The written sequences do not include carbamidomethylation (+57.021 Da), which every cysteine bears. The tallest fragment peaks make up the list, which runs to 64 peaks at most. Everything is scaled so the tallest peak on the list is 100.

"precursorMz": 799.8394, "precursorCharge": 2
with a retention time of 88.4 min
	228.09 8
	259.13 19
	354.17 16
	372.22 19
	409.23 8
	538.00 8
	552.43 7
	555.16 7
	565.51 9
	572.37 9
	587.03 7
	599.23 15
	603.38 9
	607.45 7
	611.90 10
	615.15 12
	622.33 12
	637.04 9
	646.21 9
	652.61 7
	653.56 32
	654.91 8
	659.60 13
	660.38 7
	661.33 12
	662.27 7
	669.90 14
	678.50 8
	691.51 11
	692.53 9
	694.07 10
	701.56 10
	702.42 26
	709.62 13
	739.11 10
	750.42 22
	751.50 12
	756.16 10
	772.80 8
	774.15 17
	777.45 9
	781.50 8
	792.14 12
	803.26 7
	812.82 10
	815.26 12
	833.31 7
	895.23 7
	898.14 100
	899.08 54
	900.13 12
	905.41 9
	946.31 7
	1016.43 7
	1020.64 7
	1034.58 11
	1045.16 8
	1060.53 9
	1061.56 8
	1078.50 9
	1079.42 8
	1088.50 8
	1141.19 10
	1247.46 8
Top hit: EELMSSDLEETAGST
Confidence: 65%
Competing matches: none
Measured neutral mass: 1597.664 Da
Peak identities:
565.51: y6
259.13: b2
372.22: b3
792.14: b7
905.41: b8
1034.58: b9
1078.50: y11-18
354.17: b3-18
572.37: b5-18
1016.43: b9-18

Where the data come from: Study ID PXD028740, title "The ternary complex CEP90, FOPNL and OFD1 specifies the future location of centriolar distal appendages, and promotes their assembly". In terms of species, the sample is from Homo sapiens. Conditions of this sample: strain: HEK293 Flp-In T-REx; material: centrosome-nucleus complexes; extract: streptavidin pull-down (BioID). Digestion enzyme: trypsin. Instrument: Orbitrap Fusion (fragmentation by CID). Low-resolution MS/MS; allow 0.5 m/z on fragment masses.